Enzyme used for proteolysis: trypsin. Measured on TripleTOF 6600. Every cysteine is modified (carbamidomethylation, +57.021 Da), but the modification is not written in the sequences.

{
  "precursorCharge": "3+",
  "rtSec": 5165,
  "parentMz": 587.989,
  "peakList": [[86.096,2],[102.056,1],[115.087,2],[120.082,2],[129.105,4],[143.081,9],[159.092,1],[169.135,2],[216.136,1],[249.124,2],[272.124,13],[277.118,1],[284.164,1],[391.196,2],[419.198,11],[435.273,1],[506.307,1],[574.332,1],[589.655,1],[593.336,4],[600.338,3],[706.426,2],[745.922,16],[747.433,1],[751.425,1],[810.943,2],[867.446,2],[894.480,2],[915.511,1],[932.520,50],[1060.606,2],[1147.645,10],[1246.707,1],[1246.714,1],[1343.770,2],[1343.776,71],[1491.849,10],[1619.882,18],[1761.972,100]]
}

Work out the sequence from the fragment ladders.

For precursor m/z 587.989 and charge 3+: neutral mass 1760.945 Da.

y series from the C-terminal end, starting value H2O + H+ (19.018):
y(n) 435.273: +416.255 = a gap, not read here
y(n) 506.307: +71.034 = A
y(n) 593.336: +87.029 = S
y(n) 706.426: +113.090 = L/I
y(n) 932.520: +226.094 = a gap that could be E + P
y(n) 1060.606: +128.086 = K
y(n) 1147.645: +87.039 = S
y(n) 1246.714: +99.069 = V
y(n) 1343.770: +97.056 = P
y(n) 1619.882: +276.112 = a gap that could be E + F
Gap from the last y ion to MH+: 142.07 = perhaps A + A

The b series goes from the N-terminus, and its starting value is a proton (1.007):
b2 143.081: +142.074 = perhaps A + A
b3 272.124: +129.043 = E
b4 419.198: +147.074 = F

These singly charged ions give only part of the sequence: {142.074}EFPVSK{226.094}LSA{416.255}. L is written for L/I.

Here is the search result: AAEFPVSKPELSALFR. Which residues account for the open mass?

142.074 Da is AA, whose residues add up to 142.074.
226.094 Da is PE, whose residues add up to 226.095.
416.255 Da is LFR, whose residues add up to 416.254.
Total: 1760.946 Da calculated, 1760.945 Da from the precursor.

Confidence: 99%
Explained peaks: imm. L/I (86.096) | imm. E (102.056) | a2 (115.087) | imm. F (120.082) | b2 (143.081) | internal SK (216.136) | internal EF-CO (249.124) | b3 (272.124) | internal EF (277.118) | a4 (391.196) | b4 (419.198) | y3 (435.273) | y4 (506.307) | y10++ (574.332) | y5 (593.336) | y6 (706.426) | y13++ (745.922) | y8 (932.520) | y9 (1060.606) | y10 (1147.645) | y11 (1246.714) | y12 (1343.770) | y14 (1619.882)